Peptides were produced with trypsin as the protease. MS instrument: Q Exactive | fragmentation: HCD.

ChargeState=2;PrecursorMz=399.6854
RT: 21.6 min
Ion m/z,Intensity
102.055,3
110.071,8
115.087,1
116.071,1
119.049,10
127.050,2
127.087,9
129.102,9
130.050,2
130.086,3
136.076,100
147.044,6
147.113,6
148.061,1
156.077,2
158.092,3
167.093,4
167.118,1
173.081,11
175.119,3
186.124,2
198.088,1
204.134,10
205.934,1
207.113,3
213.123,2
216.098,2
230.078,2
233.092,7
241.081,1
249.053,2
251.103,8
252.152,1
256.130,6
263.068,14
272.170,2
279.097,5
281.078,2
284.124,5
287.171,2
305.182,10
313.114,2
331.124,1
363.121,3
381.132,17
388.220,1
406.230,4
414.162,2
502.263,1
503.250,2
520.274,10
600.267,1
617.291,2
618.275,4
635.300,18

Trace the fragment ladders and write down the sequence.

Since the precursor at m/z 399.6854 has charge 2+, its neutral mass is 797.356 Da.

The y-ion series, read from the C-terminus, with a start of 19.018 (water plus a proton):
y1 147.113: +128.095 = K
y2 204.134: +57.021 = G
y3 305.182: +101.048 = T
y4 406.230: +101.048 = T
y5 520.274: +114.044 = N
y6 635.300: +115.026 = D
Last y -> MH+ (whole peptide): 163.06 = Y

The spectrum matches YDNTTGK, whose calculated mass is 797.356 Da.

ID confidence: 99%
Marked peaks: 129.102 y1-H2O, 130.086 y1-NH3, 136.076 imm. Y, 147.113 y1, 186.124 y2-H2O, 198.088 int. NT-H2O, 204.134 y2, 216.098 int. NT, 230.078 int. DN, 251.103 a2, 279.097 b2, 287.171 y3-H2O, 305.182 y3, 313.114 int. DNT-H2O, 331.124 int. DNT, 388.220 y4-H2O, 406.230 y4, 502.263 y5-H2O, 503.250 y5-NH3, 520.274 y5, 617.291 y6-H2O, 618.275 y6-NH3, 635.300 y6